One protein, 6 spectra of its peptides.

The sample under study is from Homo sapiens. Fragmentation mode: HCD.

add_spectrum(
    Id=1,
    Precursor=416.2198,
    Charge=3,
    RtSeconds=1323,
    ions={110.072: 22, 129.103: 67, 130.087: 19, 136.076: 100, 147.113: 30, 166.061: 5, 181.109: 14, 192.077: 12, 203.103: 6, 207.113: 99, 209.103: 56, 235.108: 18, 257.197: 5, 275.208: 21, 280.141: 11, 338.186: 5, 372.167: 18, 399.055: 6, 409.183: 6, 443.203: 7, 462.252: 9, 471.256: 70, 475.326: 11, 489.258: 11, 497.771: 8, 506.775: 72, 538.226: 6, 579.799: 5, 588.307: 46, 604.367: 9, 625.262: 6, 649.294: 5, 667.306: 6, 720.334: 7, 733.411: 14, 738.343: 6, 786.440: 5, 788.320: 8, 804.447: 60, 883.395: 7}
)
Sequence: AYAHAEESIKK (prob. 0.99)
Peak identities:
m/z 136.076: Imm-Y
m/z 207.113: a2
m/z 506.775: y9^2
m/z 471.256: y8^2
m/z 129.103: y1-H2O
m/z 804.447: y7
m/z 209.103: int. AH
m/z 588.307: y10^2
m/z 147.113: y1
m/z 110.072: Imm-H
m/z 275.208: y2
m/z 130.087: y1-NH3
m/z 235.108: b2
m/z 372.167: int. YAH
m/z 733.411: y6
m/z 181.109: int. AH-CO
m/z 475.326: y4
m/z 280.141: int. AHA
m/z 604.367: y5
m/z 462.252: y8-H2O^2
m/z 497.771: y9-H2O^2
m/z 443.203: b4
m/z 409.183: int. AHAE
m/z 257.197: y2-H2O
m/z 338.186: y9^3
m/z 786.440: y7-H2O
m/z 579.799: y10-NH3^2

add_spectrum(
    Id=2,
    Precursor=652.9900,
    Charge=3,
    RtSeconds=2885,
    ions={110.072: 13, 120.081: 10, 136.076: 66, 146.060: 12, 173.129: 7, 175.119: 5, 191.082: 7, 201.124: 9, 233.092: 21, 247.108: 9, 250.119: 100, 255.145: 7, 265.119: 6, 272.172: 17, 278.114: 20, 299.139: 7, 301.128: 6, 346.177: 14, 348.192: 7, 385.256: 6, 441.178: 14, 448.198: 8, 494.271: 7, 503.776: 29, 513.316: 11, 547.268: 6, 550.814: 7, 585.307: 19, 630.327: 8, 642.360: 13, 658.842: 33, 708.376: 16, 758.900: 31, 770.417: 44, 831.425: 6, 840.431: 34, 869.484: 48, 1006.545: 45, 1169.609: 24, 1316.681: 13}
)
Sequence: NYYTVFYHVQEQLPR (prob. 0.99)
Peak identities:
m/z 250.119: a2
m/z 136.076: Imm-Y
m/z 869.484: y7
m/z 1006.545: y8
m/z 770.417: y6
m/z 840.431: y13^2
m/z 658.842: y10^2
m/z 758.900: y12^2
m/z 503.776: y8^2
m/z 1169.609: y9
m/z 278.114: b2
m/z 585.307: y9^2
m/z 272.172: y2
m/z 708.376: y11^2
m/z 441.178: b3
m/z 642.360: y5
m/z 1316.681: y10
m/z 110.072: Imm-H
m/z 513.316: y4
m/z 120.081: Imm-F
m/z 201.124: int. TV
m/z 247.108: int. YT-H2O
m/z 448.198: int. FYH
m/z 348.192: int. TVF
m/z 255.145: y2-NH3
m/z 173.129: int. TV-CO
m/z 301.128: int. YH
m/z 831.425: y13-H2O^2
m/z 385.256: y3
m/z 547.268: int. VFYH
m/z 265.119: int. YT
m/z 175.119: y1

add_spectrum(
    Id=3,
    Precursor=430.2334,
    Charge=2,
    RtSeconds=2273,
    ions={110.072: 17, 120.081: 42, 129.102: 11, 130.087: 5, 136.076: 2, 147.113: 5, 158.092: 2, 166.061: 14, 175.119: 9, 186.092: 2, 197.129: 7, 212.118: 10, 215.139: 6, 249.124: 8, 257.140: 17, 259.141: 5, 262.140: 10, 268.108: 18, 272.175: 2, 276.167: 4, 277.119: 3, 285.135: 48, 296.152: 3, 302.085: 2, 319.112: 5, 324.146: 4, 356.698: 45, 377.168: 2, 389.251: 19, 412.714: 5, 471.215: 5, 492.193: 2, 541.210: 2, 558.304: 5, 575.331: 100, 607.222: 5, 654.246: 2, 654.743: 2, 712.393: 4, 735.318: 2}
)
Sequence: FHWLTR (prob. 0.99)
Peak identities:
m/z 575.331: y4
m/z 285.135: b2
m/z 356.698: y5^2
m/z 120.081: Imm-F
m/z 389.251: y3
m/z 257.140: a2
m/z 110.072: Imm-H
m/z 175.119: y1
m/z 197.129: int. LT-H2O
m/z 215.139: int. LT
m/z 471.215: b3
m/z 259.141: y2-NH3
m/z 558.304: y4-NH3
m/z 712.393: y5
m/z 324.146: int. HW
m/z 276.167: y2
m/z 296.152: int. HW-CO
m/z 158.092: y1-NH3

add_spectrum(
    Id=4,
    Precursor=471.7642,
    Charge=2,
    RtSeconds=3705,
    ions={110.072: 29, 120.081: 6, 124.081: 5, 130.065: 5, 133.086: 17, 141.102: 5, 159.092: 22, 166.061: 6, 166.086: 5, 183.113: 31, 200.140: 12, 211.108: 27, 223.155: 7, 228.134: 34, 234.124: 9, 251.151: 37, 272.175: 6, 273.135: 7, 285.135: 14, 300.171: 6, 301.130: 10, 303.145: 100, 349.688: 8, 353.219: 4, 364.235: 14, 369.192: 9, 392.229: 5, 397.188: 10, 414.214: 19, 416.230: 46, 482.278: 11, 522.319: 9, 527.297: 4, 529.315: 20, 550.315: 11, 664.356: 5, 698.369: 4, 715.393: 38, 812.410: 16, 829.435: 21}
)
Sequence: LNWILHF (prob. 0.99)
Peak identities:
m/z 303.145: y2
m/z 416.230: y3
m/z 715.393: y5
m/z 251.151: int. LH
m/z 228.134: b2
m/z 110.072: Imm-H
m/z 211.108: b2-NH3
m/z 159.092: Imm-W
m/z 829.435: y6
m/z 529.315: y4
m/z 414.214: b3
m/z 812.410: y6-NH3
m/z 285.135: y2-H2O
m/z 364.235: int. ILH
m/z 200.140: a2
m/z 550.315: int. WILH
m/z 397.188: b3-NH3
m/z 301.130: int. NW
m/z 223.155: int. LH-CO
m/z 273.135: int. NW-CO
m/z 120.081: Imm-F
m/z 300.171: int. WI
m/z 272.175: int. WI-CO
m/z 166.086: y1
m/z 527.297: b4

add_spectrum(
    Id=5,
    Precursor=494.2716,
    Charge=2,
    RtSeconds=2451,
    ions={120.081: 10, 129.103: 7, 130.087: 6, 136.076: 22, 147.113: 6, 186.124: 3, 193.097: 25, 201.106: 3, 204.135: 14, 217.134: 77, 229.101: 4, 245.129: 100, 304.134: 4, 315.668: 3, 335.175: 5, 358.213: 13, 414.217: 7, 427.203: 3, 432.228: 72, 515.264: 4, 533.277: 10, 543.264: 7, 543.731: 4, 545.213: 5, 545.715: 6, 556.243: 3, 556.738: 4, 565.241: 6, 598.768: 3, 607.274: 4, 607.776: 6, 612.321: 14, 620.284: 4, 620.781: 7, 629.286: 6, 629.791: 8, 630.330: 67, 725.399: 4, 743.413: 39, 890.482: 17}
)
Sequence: PFLPTPMGK (prob. 0.99)
Peak identities:
m/z 245.129: b2
m/z 217.134: a2
m/z 432.228: y4
m/z 630.330: y6
m/z 743.413: y7
m/z 890.482: y8
m/z 612.321: y6-H2O
m/z 204.135: y2
m/z 358.213: b3
m/z 120.081: Imm-F
m/z 533.277: y5
m/z 129.103: y1-H2O
m/z 414.217: y4-H2O
m/z 130.087: y1-NH3
m/z 147.113: y1
m/z 335.175: y3
m/z 229.101: int. PM
m/z 725.399: y7-H2O
m/z 515.264: y5-H2O
m/z 201.106: int. PM-CO
m/z 315.668: y6^2
m/z 186.124: y2-H2O
m/z 427.203: int. PTPM

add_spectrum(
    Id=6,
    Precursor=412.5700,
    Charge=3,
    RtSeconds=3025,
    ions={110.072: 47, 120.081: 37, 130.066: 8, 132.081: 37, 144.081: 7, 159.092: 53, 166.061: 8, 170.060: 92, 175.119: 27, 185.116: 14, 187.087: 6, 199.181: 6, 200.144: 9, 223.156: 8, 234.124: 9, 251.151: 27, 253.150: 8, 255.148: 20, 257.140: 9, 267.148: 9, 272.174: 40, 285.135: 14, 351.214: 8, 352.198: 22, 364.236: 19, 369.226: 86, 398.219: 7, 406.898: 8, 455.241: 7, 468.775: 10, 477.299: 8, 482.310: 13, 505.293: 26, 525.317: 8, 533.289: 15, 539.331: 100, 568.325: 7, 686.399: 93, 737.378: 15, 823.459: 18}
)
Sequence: WILHFGLPPR (prob. 0.90)
Peak identities:
m/z 539.331: y5
m/z 686.399: y6
m/z 369.226: y3
m/z 159.092: Imm-W
m/z 110.072: Imm-H
m/z 272.174: y2
m/z 120.081: Imm-F
m/z 175.119: y1
m/z 251.151: int. LH
m/z 352.198: y3-NH3
m/z 255.148: y2-NH3
m/z 364.236: int. ILH
m/z 823.459: y7
m/z 285.135: int. HF
m/z 185.116: y3^2
m/z 482.310: y4
m/z 468.775: y8^2
m/z 257.140: int. HF-CO
m/z 525.317: y9^2
m/z 406.898: parent-NH3^3
m/z 351.214: y3-H2O
m/z 223.156: int. LH-CO
m/z 455.241: int. LHFG
m/z 398.219: int. LHF

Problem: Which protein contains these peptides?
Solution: 2-hydroxyacyl-CoA lyase 1 (HACL1, Q9UJ83).

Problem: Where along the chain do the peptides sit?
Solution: AYAHAEESIKK (225-235), PFLPTPMGK (243-251), LNWILHF (283-289), WILHFGLPPR (285-294), NYYTVFYHVQEQLPR (376-390), FHWLTR (570-575).

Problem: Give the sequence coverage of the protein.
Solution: The peptides cover 53 of the 578 residues, i.e. 9%.